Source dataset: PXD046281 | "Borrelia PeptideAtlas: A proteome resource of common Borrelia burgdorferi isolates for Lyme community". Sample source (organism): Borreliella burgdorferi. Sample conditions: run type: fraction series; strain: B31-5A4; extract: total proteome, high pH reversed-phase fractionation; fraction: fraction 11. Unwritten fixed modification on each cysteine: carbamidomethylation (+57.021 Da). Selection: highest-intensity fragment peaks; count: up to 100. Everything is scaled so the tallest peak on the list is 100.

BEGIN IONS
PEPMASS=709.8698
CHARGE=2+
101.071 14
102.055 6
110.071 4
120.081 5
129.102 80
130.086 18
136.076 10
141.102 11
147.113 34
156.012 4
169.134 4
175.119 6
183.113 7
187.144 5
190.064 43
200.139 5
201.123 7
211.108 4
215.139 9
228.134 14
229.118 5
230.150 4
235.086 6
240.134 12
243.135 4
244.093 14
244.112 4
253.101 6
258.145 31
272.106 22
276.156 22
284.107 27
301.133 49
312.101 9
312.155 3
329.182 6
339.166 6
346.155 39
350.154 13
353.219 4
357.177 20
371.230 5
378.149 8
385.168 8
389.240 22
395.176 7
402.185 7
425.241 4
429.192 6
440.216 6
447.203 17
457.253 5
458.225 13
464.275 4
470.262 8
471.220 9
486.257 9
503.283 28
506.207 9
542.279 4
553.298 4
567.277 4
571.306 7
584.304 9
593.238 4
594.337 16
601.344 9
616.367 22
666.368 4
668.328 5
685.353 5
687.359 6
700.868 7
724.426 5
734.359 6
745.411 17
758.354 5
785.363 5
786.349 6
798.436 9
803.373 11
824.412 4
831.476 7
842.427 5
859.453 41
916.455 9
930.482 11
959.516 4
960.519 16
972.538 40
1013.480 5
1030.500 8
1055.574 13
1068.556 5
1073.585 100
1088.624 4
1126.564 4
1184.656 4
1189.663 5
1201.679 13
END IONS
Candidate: LSM(+15.99)DKN(+0.98)PINLEK, probability 0.80; else something else, probability 0.20
Explained peaks:
| m/z | ion |
|---|---|
| 102.06 | imm. E |
| 129.10 | y1-H2O |
| 130.09 | y1-NH3 |
| 147.11 | y1 |
| 183.11 | b2-H2O |
| 201.12 | b2 |
| 258.15 | y2-H2O |
| 276.16 | y2 |
| 339.17 | internal-NLE-H2O |
| 357.18 | internal-NLE |
| 371.23 | y3-H2O |
| 389.24 | y3 |
| 402.19 | b7++ |
| 440.22 | internal-N(+0.98)PIN |
| 470.26 | y8-NH3++ |
| 486.26 | y4-NH3 |
| 503.28 | y4 |
| 616.37 | y5 |